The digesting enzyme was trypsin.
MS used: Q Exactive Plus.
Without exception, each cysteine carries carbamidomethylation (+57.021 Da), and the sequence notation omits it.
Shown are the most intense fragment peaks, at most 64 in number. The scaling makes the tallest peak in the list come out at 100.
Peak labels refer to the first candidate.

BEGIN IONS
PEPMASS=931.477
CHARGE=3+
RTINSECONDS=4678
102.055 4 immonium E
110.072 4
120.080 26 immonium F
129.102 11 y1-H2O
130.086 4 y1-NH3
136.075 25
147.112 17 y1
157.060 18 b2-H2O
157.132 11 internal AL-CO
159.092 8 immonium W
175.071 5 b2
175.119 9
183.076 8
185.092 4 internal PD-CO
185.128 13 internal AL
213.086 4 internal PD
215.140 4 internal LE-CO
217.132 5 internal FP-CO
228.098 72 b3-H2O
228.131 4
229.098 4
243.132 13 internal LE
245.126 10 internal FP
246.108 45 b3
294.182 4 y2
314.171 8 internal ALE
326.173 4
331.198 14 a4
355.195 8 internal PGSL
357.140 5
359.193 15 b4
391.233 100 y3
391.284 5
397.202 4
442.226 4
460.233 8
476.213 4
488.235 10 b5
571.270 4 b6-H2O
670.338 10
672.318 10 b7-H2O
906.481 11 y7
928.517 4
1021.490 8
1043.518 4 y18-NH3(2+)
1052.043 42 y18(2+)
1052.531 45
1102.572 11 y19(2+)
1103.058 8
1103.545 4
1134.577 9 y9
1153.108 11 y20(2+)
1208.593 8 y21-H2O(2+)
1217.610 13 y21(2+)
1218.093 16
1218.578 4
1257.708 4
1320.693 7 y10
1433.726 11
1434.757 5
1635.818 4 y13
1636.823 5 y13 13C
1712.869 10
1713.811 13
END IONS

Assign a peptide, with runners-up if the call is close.
#1 SSALETTPGSLLSDLWLDRFPDPFK 99%

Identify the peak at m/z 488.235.
m/z 488.235 is identified as b5, representing the first 5 residues (SSALE), charge 1+.

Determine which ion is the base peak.
The annotation at m/z 391.233 is y3, which stands for the last 3 residues (PFK), charge 1+.